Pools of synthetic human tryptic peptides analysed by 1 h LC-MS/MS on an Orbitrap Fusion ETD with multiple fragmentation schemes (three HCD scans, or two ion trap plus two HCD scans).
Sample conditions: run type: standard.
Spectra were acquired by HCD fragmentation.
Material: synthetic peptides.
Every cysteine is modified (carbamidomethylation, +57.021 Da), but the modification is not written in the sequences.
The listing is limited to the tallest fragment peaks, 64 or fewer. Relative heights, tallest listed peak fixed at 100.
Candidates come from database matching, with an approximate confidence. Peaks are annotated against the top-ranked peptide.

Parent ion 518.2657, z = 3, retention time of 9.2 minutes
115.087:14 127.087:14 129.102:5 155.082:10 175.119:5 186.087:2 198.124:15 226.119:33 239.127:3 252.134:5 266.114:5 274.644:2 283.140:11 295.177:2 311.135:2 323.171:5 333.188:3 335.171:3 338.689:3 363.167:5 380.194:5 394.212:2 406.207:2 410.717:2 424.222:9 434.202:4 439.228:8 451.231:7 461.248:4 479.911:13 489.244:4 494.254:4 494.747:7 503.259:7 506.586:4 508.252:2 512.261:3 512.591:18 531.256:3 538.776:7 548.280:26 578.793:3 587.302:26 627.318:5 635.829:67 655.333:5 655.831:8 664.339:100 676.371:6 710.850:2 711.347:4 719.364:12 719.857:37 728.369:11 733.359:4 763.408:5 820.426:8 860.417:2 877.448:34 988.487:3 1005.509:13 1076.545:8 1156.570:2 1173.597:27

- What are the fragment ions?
  175.119 y1+, 333.188 y3+, 461.248 y4+, 274.644 y5++, 676.371 y6+, 338.689 y6++, 763.408 y7+, 820.426 y8+, 410.717 y8++, 877.448 y9+, 439.228 y9++, 1076.545 y11+, 538.776 y11++, 1173.597 y12+, 587.302 y12++, 635.829 y13++, 424.222 y13+++, 664.339 y14++, 728.369 y15++, 226.119 b2+, 283.140 b3+, 380.194 b4+, 548.280 b6+, 733.359 b8+, 1005.509 b11+, 503.259 b11++, 860.417 y9-NH3+, 1156.570 y12-NH3+, 578.793 y12-NH3++, 627.318 y13-NH3++, 655.333 y14-H2O++, 655.831 y14-NH3++, 719.364 y15-H2O++, 719.857 y15-NH3++, 266.114 b3-NH3+, 363.167 b4-NH3+, 531.256 b6-NH3+, 988.487 b11-NH3+, 494.254 b11-H2O++, 494.747 b11-NH3++, 198.124 a2+, 512.261 parent-H2O+++, 512.591 parent-NH3+++, 127.087 internal GP-CO, 155.082 internal GP, 186.087 internal QG, 252.134 internal GPP, 323.171 internal GPPA, 394.212 internal PPAQ, 451.231 internal PPAQG, 508.252 internal PPAQGG

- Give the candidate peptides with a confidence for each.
  PQGPPAQGGSKSQSAR
ID confidence: 99%
Close rivals: n/a